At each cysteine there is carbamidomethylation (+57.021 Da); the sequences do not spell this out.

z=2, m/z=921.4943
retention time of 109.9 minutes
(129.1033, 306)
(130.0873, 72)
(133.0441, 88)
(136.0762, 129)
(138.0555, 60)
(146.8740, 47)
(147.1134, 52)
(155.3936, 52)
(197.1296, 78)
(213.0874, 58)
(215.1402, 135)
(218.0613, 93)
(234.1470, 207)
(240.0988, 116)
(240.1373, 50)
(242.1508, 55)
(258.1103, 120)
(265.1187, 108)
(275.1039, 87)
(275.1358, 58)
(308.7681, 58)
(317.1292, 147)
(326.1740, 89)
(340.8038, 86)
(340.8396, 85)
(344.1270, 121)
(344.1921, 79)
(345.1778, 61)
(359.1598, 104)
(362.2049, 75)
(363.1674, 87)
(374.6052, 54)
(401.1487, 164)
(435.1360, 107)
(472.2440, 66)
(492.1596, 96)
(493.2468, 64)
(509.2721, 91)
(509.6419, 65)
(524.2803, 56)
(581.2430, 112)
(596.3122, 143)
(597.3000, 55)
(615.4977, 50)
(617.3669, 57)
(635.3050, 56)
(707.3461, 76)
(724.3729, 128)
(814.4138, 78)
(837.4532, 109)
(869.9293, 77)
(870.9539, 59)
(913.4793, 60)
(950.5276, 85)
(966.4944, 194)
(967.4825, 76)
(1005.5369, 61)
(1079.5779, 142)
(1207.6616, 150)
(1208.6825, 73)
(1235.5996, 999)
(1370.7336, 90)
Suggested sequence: LTEQYKELLQSFQSK (prob. 0.99)
Modified residues: none
Elemental formula: C83H132N20O27
Monoisotopic mass: 1840.9571 Da
Backbone bonds with an ion: 12 of 14
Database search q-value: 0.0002
Source protein: Clusterin (Clu, Q06890)
Location: 336-350
Precursor neutral mass: 1840.974 Da
Peak identities: y1-H2O = 129.1033; y1-NH3 = 130.0873; Y immonium = 136.0762; y1 = 147.1134; b2-H2O = 197.1296; b2 = 215.1402; y2 = 234.1470; b3-H2O = 326.1740; y3-H2O = 344.1921; y3-NH3 = 345.1778; TEQ internal = 359.1598; y3 = 362.2049; QSF internal = 363.1674; b4 = 472.2440; y4 = 509.2721; y5 = 596.3122; b5 = 635.3050; y6-NH3 = 707.3461; y6 = 724.3729; y13++ = 814.4138; y7 = 837.4532; y8 = 950.5276; b8 = 1005.5369; y9 = 1079.5779; y10 = 1207.6616; y11 = 1370.7336

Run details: The sample was obtained from Mus musculus. Conditions of this sample: strain: AML12; material: extracellular vesicles from hepatocyte conditioned medium; genotype: wild type; medium: serum-free medium; time: 48 h conditioning; extract: ultracentrifugation EV pellet. Protein digestion was performed with trypsin. MS instrument: Q Exactive.